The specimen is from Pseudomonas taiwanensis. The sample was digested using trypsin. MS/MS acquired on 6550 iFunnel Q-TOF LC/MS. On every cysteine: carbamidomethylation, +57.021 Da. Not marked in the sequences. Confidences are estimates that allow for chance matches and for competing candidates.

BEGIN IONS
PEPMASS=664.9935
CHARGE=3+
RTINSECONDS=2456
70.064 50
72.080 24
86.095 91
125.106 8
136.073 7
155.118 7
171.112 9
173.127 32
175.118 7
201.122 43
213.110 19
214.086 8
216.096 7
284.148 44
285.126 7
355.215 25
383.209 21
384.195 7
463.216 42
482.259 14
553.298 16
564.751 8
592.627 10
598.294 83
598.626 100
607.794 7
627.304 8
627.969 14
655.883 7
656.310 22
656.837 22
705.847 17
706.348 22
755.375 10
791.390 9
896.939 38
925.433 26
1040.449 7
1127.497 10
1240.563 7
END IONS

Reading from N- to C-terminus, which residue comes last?
R, arginine.

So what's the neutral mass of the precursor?
1991.959 Da [(m/z − 1.00728) × 3].

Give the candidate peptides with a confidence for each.
LSPDAVVAISDPSWENHR
How sure: 99%

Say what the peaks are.
immonium P (70.064); immonium V (72.080); immonium L/I (86.095); internal AV (171.112); a2 (173.127); y1 (175.118); b2 (201.122); y7^2 (463.216); internal PDAVV (482.259); internal PDAVVA (553.298); y16^3 (598.294); y16^3 iso1 (598.626); y17^3 (627.304); y11^2 (656.310); y12^2 (705.847); y12^2 iso1 (706.348); y13^2 (755.375); y16^2 (896.939); y7 (925.433); y8 (1040.449); y9 (1127.497); y10 (1240.563)